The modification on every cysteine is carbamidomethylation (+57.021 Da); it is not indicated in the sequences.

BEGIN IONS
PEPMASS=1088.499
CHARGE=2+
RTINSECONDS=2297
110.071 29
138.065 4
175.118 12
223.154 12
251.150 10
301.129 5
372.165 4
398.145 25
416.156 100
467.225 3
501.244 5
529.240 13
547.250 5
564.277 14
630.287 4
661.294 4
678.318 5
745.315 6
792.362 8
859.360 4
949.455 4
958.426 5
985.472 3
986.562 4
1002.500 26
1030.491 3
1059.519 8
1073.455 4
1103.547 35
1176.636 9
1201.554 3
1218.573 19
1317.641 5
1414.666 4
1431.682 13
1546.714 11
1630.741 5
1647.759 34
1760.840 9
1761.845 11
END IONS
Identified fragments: 175.118: y1+ | 467.225: y3+ | 564.277: y4+ | 678.318: y5+ | 792.362: y6+ | 1002.500: y8+ | 1103.547: y9+ | 1218.573: y10+ | 1317.641: y11+ | 1431.682: y12+ | 1546.714: y13+ | 1647.759: y14+ | 1760.840: y15+ | 949.455: y16++ | 416.156: b3+ | 529.240: b4+ | 630.287: b5+ | 745.315: b6+ | 859.360: b7+ | 958.426: b8+ | 1073.455: b9+ | 547.250: y4-NH3+ | 661.294: y5-NH3+ | 985.472: y8-NH3+ | 1201.554: y10-NH3+ | 1414.666: y12-NH3+ | 1630.741: y14-NH3+ | 398.145: b3-H2O+ | 501.244: a4+ | 223.154: int(HI-CO) | 251.150: int(HI) | 301.129: int(YH) | 110.071: imm. H | 1761.845: y15+ iso1
Matches:
  DYHITDNVDTPINNPYER | 99%
Formula: C94H138N26O34; Theoretical neutral mass: 2174.9869 Da; Measured neutral mass: 2174.983 Da; Residues whose order the peaks leave open: D1-Y2, P11-I12, Y16-E17

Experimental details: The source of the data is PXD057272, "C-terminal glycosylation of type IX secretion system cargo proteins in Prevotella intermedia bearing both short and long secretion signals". The sample was taken from Prevotella intermedia ATCC 25611 = DSM 20706. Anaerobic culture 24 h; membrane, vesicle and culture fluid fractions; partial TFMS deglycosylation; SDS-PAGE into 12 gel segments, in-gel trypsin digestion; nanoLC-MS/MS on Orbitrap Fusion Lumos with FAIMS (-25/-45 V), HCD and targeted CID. Recorded for this sample: strain: ATCC 25611; medium: brain-heart infusion and tryptic soy broth with hemin, vitamin K and cysteine; time: 24 h growth. The digest was prepared with trypsin. MS/MS acquired on Orbitrap Fusion Lumos.